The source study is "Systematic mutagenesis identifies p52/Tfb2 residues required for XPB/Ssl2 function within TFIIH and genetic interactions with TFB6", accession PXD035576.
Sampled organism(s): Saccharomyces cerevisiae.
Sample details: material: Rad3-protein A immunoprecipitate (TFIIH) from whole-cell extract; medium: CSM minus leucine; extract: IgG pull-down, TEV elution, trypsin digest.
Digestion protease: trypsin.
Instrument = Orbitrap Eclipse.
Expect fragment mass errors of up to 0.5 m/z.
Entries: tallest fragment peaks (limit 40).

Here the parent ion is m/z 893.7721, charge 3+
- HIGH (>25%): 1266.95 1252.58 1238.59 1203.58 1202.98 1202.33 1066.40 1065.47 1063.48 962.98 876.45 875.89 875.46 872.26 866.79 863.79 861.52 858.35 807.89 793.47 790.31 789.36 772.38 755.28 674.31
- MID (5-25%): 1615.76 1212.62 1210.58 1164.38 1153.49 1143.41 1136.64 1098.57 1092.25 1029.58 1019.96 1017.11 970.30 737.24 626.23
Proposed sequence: ENANNVILNEVFADAYLDNGQVEK, 90%
Modified residues: none | Chemical formula: C116H179N31O42 | Intensity explained: 41% | Bonds covered: 11 of 23 | Species: Saccharomyces cerevisiae | Neutral mass: 2678.294 Da | Stretches of unproven order: E1-V6, L8-V11, F12-A13, Y16-L17, N19-Q21
Explained peaks:
789.36 y7
807.89 b15++
1202.98 b22++
790.31 y7 13C
1065.47 y9
962.98 y17++
772.38 b14++
755.28 b7
1266.95 b23++
674.31 y6
1019.96 y18++
737.24 b7-H2O
1153.49 b21++
626.23 y11++
1136.64 y10
1210.58 b11